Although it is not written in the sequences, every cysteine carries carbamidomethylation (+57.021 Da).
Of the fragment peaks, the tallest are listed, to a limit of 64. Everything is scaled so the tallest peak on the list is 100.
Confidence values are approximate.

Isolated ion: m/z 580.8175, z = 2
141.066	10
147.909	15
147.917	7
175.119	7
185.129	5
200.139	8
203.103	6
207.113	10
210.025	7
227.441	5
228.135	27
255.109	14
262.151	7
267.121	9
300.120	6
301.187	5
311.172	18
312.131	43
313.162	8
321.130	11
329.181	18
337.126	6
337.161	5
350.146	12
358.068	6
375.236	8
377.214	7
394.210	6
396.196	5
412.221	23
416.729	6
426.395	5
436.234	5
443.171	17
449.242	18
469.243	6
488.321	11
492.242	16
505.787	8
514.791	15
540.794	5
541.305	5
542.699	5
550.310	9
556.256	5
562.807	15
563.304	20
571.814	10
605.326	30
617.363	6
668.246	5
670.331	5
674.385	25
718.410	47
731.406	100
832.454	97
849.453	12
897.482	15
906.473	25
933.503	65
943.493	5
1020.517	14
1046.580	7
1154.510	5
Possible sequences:
* LNTETGAVLRS (favoured, 75%)
* LNTTEGAVLRS (outside chance, 15%)
Measured neutral mass: 1159.620 Da
Ion assignments under the best match:
y2 262.151
y3 375.236
y8 832.454
y8++ 416.729
y9 933.503
b2 228.135
b3 329.181
b3-H2O 311.172
a2 200.139
a3 301.187
prec-H2O++ 571.814

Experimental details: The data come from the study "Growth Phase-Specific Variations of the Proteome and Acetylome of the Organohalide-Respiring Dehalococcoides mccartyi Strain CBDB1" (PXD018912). The biological source of the sample is Dehalococcoides mccartyi CBDB1. Sample details: strain: CBDB1; material: cells; medium: carbonate-buffered synthetic medium with acetate, hydrogen and 1,2,3-trichlorobenzene. The digest was prepared with trypsin.